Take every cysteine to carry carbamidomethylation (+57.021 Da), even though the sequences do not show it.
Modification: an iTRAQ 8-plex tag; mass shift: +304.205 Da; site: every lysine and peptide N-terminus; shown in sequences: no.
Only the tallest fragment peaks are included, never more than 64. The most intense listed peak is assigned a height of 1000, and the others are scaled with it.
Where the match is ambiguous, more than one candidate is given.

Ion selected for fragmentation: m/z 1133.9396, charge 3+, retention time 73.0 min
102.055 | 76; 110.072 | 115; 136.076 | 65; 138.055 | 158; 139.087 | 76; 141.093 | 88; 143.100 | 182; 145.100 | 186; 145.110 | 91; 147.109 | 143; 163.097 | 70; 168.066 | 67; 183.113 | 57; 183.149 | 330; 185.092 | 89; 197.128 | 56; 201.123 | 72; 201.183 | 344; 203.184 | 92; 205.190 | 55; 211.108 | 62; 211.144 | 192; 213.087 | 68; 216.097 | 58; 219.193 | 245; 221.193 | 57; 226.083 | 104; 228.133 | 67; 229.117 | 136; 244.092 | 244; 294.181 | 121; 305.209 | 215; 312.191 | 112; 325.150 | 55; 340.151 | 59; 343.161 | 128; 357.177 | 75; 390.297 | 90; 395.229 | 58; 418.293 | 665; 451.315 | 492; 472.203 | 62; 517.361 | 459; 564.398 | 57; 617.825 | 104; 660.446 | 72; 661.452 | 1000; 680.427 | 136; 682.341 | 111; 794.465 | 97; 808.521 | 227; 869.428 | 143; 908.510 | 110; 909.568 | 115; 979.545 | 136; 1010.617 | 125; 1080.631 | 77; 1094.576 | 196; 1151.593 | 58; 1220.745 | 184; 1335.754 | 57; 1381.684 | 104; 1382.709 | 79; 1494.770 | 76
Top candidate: IVYNNADGTEINEVEVDPITTFPLK
How sure: very high
Molecular formula: C139[13C]14H243N35[15N]2O49 | Calculated mass: 3398.8071 Da | Precursor error: -3.0 ppm | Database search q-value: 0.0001 | Protein: Collagen alpha-1(XIV) chain (COL14A1, Q05707) | Protein's organism: Homo sapiens | Observed mass: 3398.797 Da
Marked peaks: 102.055 (immonium E) | 136.076 (immonium Y) | 183.149 (internal-PI-CO) | 185.092 (internal-DP-CO) | 201.123 (internal-EV-CO) | 211.108 (internal-EV-H2O) | 211.144 (internal-PI) | 213.087 (internal-DP) | 216.097 (internal-NE-CO) | 226.083 (internal-NE-H2O) | 228.133 (internal-IN) | 229.117 (internal-EV) | 244.092 (internal-NE) | 294.181 (internal-PIT-H2O) | 305.209 (tag ion) | 312.191 (internal-PIT) | 325.150 (internal-NEV-H2O) | 343.161 (internal-NEV) | 357.177 (internal-EIN) | 390.297 (a1) | 418.293 (b1) | 451.315 (y1) | 472.203 (internal-NEVE) | 517.361 (b2) | 564.398 (y2) | 661.452 (y3) | 680.427 (b3) | 794.465 (b4) | 808.521 (y4) | 908.510 (b5) | 909.568 (y5) | 979.545 (b6) | 1010.617 (y6) | 1094.576 (b7) | 1151.593 (b8) | 1220.745 (y8) | 1381.684 (b10) | 1494.770 (b11)

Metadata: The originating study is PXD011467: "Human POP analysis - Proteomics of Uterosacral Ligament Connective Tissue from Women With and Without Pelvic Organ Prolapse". Sample source (organism): Homo sapiens. The sample: material: uterosacral ligament connective tissue. Proteins were digested with trypsin. Instrument used: Q Exactive.